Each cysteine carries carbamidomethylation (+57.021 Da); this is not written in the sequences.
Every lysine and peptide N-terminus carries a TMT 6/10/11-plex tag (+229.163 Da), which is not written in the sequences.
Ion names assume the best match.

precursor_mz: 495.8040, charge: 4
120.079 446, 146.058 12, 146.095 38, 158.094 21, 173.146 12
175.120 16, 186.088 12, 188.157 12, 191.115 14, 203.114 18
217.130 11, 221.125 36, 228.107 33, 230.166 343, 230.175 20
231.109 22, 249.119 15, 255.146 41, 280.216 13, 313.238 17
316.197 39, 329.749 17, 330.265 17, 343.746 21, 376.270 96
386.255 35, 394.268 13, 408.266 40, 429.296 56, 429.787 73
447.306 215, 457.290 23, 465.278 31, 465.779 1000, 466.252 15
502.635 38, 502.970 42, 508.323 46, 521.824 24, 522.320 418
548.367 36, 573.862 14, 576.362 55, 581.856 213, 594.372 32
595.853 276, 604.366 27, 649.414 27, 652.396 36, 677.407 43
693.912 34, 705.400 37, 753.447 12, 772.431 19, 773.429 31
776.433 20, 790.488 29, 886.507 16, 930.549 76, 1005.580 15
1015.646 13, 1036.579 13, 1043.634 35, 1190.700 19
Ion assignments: y1 (376.270); y2 (447.306); y3 (594.372); y4 (677.407); y5 (790.488); b2^2 (343.746); b3^2 (408.266); b4 (930.549); b4^2 (465.779); b5 (1043.634); b5^2 (522.320); b6 (1190.700); b6^2 (595.853); b7^2 (652.396); b8^2 (693.912); y2-18 (429.296); y3-18 (576.362); int. T(-h2o)F-28 (203.114); int. T(-h2o)F (231.109); F immonium (120.079); cleaved tag (230.166)
Best match: KVEDLFLT(-h2o)FAK
Probability correct: 90%
Monoisotopic mass: 1979.2064 Da
Precursor mass error: -9.8 ppm
Backbone bonds with an ion: 9 of 10
Protein match: Spectrin alpha chain, non-erythrocytic 1 (Sptan1, P16546)
Organism: Mus musculus
Precursor neutral mass: 1979.187 Da

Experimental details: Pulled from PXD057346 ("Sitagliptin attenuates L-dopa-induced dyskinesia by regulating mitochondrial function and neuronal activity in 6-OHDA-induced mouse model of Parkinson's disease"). Origin (species): Mus musculus. Sample conditions: run type: fraction series; material: striatum; mixed conditions: vehicle + L-dopa and sitagliptin + L-dopa; fraction: fraction 03. The digesting enzyme was trypsin. Instrument = Orbitrap Exploris 240; fragmentation = HCD.